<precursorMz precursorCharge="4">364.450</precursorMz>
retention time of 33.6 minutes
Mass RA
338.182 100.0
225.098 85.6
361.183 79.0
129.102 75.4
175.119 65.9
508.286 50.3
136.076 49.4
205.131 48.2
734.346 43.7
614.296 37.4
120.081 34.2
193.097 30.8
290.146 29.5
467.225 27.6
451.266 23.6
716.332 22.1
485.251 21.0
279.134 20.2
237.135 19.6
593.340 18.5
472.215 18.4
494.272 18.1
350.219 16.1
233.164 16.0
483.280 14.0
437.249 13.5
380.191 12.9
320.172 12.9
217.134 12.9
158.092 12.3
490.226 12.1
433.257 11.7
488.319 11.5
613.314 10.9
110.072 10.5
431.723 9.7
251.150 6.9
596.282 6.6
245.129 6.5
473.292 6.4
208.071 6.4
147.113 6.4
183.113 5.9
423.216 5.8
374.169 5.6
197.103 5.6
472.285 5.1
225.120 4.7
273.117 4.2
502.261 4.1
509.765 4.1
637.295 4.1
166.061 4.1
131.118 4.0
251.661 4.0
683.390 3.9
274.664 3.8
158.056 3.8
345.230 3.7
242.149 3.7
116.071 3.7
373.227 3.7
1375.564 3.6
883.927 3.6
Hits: {"SHLVGVKPFEADR": "99%"}
Modifications: none
Share of listed intensity explained: 55%
Organism: Homo sapiens
Neutral mass: 1453.771 Da
Order not shown by the fragments: S1-H2
Identified fragments:
imm. H: 110.072
imm. F: 120.081
y1-NH3: 158.092
y1: 175.119
a2: 197.103
int PF-CO: 217.134
b2: 225.098
int PF: 245.129
int HL: 251.150
y2-NH3: 273.117
y2: 290.146
b3-H2O: 320.172
b3: 338.182
int HLV: 350.219
y3: 361.183
int PFE: 374.169
y7-NH3^2: 423.216
y7^2: 431.723
b4: 437.249
y4-H2O: 472.215
b9^2: 483.280
y4: 490.226
b5: 494.272
y9^2: 509.765
b6: 593.340
y5: 637.295
y6-H2O: 716.332
y6: 734.346

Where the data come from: The material is from Homo sapiens. Proteolysis: trypsin. The experiment used HCD for fragmentation.